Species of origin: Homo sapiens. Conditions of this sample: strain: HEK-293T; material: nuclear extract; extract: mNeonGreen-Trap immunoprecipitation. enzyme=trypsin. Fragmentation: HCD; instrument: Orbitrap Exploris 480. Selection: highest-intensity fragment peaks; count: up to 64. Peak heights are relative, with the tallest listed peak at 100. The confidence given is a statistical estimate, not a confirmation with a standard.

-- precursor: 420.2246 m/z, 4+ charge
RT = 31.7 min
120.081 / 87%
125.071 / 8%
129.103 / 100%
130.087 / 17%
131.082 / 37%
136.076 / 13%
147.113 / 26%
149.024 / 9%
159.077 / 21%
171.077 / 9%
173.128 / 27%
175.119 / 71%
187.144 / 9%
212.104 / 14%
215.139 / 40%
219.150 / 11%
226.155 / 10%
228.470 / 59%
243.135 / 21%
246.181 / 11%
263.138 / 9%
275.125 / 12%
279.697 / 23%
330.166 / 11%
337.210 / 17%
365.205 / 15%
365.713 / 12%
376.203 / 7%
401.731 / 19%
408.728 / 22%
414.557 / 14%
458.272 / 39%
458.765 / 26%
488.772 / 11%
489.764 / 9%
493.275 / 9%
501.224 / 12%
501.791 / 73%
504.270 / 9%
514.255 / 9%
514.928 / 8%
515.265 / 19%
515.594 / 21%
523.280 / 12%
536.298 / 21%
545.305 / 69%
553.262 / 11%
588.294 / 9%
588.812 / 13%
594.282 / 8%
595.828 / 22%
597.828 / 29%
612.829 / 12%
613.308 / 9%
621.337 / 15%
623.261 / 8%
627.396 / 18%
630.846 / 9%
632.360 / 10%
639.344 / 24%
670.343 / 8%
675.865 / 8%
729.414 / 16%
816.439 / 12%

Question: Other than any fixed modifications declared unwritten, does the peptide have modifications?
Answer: No, none to report.

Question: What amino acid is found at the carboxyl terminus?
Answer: Arginine (R)

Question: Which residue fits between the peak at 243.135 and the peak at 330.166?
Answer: With a residue mass of 87.032, serine (S) matches the gap of 87.031.

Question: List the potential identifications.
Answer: LESASTSSLEDRVKR
ID confidence: firm
Alternatives: none

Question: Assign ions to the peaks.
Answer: y1 175.12, y4 2+ 279.70, y5 2+ 337.21, y6 2+ 401.73, y7 2+ 458.27, y8 2+ 501.79, y9 2+ 545.31, y10 2+ 595.83, y11 2+ 639.34, b2 243.14, b3 330.17, y8-NH3 2+ 493.28, y9-H2O 2+ 536.30, a2 215.14

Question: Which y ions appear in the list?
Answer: y1, y4, y5, y6, y7, y8, y9, y10 and y11.